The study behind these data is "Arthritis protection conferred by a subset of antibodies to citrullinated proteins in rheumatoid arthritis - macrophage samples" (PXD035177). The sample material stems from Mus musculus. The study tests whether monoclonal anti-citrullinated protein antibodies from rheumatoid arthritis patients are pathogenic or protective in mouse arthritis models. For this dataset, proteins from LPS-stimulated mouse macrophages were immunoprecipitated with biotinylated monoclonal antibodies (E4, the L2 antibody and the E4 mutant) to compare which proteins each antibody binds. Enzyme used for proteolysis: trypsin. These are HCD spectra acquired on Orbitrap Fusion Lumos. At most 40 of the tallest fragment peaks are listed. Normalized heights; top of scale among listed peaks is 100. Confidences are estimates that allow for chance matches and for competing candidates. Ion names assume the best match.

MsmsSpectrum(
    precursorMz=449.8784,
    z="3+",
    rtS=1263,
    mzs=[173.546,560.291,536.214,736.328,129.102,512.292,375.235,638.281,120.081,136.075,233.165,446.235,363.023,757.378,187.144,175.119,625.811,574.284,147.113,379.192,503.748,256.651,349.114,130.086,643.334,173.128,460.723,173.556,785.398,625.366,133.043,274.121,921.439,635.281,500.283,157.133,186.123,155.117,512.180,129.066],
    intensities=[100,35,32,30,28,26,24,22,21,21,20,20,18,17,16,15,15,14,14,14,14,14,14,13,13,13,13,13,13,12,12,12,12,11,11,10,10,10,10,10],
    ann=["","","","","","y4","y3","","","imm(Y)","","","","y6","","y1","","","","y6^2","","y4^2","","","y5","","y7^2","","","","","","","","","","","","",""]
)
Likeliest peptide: QNNAYNMHSIR (prob. 99%)
Modified residues: none | Formula: C55H86N20O18S | Calculated mass: 1346.6150 Da | Precursor mass error: -1.2 ppm | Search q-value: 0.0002 | Protein: Serine/threonine-protein phosphatase 2A 56 kDa regulatory subunit alpha isoform (Ppp2r5a, Q6PD03) | Residues: 470-480 | Protein's organism: Mus musculus | Order not shown by the fragments: Q1-A4, S9-I10